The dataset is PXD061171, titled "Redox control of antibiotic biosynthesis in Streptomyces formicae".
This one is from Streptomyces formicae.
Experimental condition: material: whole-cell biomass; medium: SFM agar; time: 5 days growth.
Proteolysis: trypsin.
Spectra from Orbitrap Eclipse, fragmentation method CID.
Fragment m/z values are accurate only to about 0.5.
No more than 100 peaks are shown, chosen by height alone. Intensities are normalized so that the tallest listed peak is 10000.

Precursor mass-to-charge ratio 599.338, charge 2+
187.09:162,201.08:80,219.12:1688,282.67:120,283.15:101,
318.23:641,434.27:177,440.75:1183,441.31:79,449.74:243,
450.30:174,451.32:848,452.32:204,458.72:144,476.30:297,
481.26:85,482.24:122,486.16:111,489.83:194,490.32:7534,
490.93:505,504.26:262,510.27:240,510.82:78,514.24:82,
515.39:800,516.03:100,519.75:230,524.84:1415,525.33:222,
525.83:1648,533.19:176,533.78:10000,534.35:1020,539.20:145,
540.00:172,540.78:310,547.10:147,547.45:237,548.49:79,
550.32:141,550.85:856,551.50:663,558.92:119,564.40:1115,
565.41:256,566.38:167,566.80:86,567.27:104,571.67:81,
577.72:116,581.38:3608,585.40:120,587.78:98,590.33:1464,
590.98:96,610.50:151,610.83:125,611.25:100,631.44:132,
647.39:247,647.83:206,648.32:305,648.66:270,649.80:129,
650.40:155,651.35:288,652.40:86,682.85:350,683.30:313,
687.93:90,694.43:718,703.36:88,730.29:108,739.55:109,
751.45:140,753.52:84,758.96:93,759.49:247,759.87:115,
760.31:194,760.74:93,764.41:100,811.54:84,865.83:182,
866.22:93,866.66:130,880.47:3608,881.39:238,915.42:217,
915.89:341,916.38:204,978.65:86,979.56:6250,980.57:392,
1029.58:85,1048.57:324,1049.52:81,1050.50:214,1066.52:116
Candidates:
#1 [TMTpro]-ELFGEVSL	confident, 99%
PTMs: a TMTpro tag on the N-terminus | Molecular formula: C49[13C]7H89N9[15N]2O17 | Monoisotopic mass: 1196.6613 Da | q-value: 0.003 | From protein: Outer membrane stress sensor protease DegS (KY5_2774, A0A291Q840) | Protein positions: 1067-1074 | Neutral mass: 1196.661 Da | Peptide ends: one end was not made by the enzyme
Fragment assignments: 979.56: b6, 880.47: b5, 219.12: y2, 590.33: p-H2O^2+, 694.43: b3, 318.23: y3, 980.57: b6 M+1, 1048.57: b7-H2O, 651.35: y6, 504.26: y5, 881.39: b5 M+1, 547.45: b2, 652.40: y6 M+1, 1049.52: b7-H2O M+1, 548.49: b2 M+1